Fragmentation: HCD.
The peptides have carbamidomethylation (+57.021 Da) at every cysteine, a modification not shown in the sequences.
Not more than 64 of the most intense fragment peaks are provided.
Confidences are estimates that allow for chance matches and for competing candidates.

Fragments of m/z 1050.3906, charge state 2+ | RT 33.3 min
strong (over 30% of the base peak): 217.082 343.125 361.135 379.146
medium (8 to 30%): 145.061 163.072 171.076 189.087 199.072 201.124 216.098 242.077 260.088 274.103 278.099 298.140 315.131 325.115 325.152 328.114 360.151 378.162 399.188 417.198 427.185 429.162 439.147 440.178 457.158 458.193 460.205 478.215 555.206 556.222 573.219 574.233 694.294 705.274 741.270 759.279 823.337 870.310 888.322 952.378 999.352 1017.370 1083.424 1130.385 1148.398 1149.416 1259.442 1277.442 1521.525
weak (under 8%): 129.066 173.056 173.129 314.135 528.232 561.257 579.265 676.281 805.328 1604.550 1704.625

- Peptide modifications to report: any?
  Yes, report deamidation on N18.

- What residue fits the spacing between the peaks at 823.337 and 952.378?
  That is a gap of 129.041, so it matches glutamate (E) (residue mass 129.043).

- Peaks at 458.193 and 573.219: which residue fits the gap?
  The residue matching the gap of 115.026 is aspartate (D), residue mass 115.027.

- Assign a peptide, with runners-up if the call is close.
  {"SGPTDDGEEEMEEDTVTN(deam)GS": "99%"}

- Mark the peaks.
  {"b2": 145.061, "y2": 163.072, "internal DG": 173.056, "internal TV-CO": 173.129, "internal TD-CO": 189.087, "internal TD-H2O": 199.072, "internal TV": 201.124, "internal TD": 217.082, "y3-H2O": 260.088, "internal TN(deam)G": 274.103, "y3": 278.099, "internal PTD": 314.135, "b4-H2O": 325.152, "y4-H2O": 361.135, "y4": 379.146, "internal DTVT": 417.198, "internal PTDD": 429.162, "b5-H2O": 440.178, "b5": 458.193, "y5-H2O": 460.205, "y5": 478.215, "b6-H2O": 555.206, "y6-H2O": 561.257, "b6": 573.219, "y6": 579.265, "y7-H2O": 676.281, "y7": 694.294, "b8-H2O": 741.270, "b8": 759.279, "y8-H2O": 805.328, "y8": 823.337, "b9-H2O": 870.310, "b9": 888.322, "y9": 952.378, "b10-H2O": 999.352, "b10": 1017.370, "y10": 1083.424, "b11-H2O": 1130.385, "b11": 1148.398, "b12-H2O": 1259.442, "b12": 1277.442, "b14": 1521.525, "b15-H2O": 1604.550}

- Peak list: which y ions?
  y2, y3, y4, y5, y6, y7, y8, y9 and y10.

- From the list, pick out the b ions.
  b2, b5, b6, b8, b9, b10, b11, b12 and b14.

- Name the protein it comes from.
  U2 small nuclear ribonucleoprotein A' (SNRPA1, P09661), residues 236 to 255.